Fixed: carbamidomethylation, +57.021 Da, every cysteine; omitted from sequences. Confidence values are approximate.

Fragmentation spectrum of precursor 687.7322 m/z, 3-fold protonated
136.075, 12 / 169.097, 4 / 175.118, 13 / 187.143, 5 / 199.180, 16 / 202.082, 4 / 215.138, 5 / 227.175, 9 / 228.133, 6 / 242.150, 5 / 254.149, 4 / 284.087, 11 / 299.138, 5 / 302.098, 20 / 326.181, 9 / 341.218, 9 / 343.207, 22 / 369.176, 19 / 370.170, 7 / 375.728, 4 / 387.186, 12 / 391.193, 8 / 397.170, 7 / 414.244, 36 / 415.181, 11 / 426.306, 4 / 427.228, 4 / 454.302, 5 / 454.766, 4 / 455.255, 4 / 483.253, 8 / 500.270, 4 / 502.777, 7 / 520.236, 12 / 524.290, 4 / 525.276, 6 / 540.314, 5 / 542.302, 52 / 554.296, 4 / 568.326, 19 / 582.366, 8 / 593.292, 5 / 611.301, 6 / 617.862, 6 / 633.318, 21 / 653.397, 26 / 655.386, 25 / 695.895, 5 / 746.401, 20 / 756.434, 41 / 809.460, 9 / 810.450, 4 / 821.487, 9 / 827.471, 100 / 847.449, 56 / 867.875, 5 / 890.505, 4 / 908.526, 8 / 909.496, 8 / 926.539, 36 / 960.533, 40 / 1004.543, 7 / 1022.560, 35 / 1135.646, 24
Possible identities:
#1 LLGGLQAPASNLVATLQAPAR (confidence 99%)
Modified residues: none
Molecular formula: C91H157N27O27
Theoretical neutral mass: 2060.1742 Da
Backbone bonds with an ion: 15 of 20
Order not fixed by the main ion series: Q6-A7, P8-A9, P19-A20
Explained peaks: 827.47 -> y8 | 542.30 -> y5 | 756.43 -> y7 | 926.54 -> y9 | 414.24 -> y4 | 1022.56 -> b11 | 653.40 -> b7 | 655.39 -> y6 | 1135.65 -> b12 | 343.21 -> y3 | 568.33 -> y11-H2O²⁺ | 199.18 -> a2 | 175.12 -> y1 | 227.18 -> b2 | 809.46 -> y8-H2O | 821.49 -> b9 | 341.22 -> b4 | 326.18 -> y3-NH3 | 908.53 -> b10 | 483.25 -> PASNL internal | 909.50 -> y19-NH3²⁺ | 370.17 -> PASN internal | 1004.54 -> b11-H2O | 228.13 -> NL internal | 525.28 -> y5-NH3 | 187.14 -> TL-CO internal | 215.14 -> TL internal | 242.15 -> LQ internal | 695.90 -> y14-H2O²⁺ | 454.30 -> b5 | 169.10 -> AP internal | 890.51 -> b10-H2O | 202.08 -> SN internal | 454.77 -> y9-H2O²⁺ | 426.31 -> a5 | 455.26 -> y9-NH3²⁺ | 810.45 -> y8-NH3
Probably mixed in: EGDILTLLESER/2 at m/z 687.86, with 302.10 -> b3 | 391.19 -> y3 | 415.18 -> b4 | 520.24 -> y4 | 633.32 -> y5 | 746.40 -> y6 | 847.45 -> y7 | 960.53 -> y8

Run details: Sample from Marchantia polymorpha. Sample conditions: run type: fraction series; material: thallus with rhizoids; pooled conditions: Tak-1, Tak-2, Mpfer-1, Mpmri-1; extract: strong cation exchange fractionation; fraction: SCX fraction 8. Enzymatic digestion was performed using trypsin. Instrument: Q Exactive Plus (fragmentation by HCD).